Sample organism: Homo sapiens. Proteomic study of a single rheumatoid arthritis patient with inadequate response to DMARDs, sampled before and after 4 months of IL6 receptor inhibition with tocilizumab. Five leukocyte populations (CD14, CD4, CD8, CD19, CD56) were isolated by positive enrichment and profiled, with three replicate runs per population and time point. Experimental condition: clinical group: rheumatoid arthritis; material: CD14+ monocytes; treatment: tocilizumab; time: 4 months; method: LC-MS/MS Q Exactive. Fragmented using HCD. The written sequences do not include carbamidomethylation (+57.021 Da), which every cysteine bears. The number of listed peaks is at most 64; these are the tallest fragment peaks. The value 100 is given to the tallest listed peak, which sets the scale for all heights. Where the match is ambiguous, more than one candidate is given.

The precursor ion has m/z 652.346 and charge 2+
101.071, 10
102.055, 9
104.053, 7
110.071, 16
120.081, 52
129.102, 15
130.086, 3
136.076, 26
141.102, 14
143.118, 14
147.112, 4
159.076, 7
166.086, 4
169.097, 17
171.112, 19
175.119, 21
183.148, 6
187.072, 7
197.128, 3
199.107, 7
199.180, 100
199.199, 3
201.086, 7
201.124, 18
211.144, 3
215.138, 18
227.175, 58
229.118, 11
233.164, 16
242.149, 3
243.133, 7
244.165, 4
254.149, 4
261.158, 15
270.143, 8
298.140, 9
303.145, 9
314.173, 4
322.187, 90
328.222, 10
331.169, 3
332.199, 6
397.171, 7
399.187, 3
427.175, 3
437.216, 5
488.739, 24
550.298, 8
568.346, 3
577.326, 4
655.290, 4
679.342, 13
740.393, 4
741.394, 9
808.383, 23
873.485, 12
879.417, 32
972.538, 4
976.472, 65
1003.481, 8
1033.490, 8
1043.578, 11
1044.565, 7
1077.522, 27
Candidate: LITPAEELDFR
Match confidence: almost certain, 99%
Runners-up: n/a
Modifications: none
Elemental formula: C59H94N14O19
Calculated mass: 1302.6820 Da
Organism: Homo sapiens
Observed mass: 1302.677 Da
Fragment annotation:
immonium E 102.055
immonium F 120.081
int(PA-28) 141.102
int(PA) 169.097
int(TP-28) 171.112
y(1) 175.119
int(IT-18) 197.128
int(TP) 199.107
a(2) 199.180
int(AE) 201.086
int(LD-28) 201.124
int(IT) 215.138
b(2) 227.175
int(LD) 229.118
int(EL) 243.133
int(TPA) 270.143
int(PAE) 298.140
y(2) 322.187
b(3) 328.222
y(5)-18(2+) 331.169
int(TPAE) 399.187
y(3) 437.216
y(8)(2+) 488.739
y(4) 550.298
int(PAEELD) 655.290
y(5) 679.342
y(6) 808.383
y(7) 879.417
y(8) 976.472
y(9) 1077.522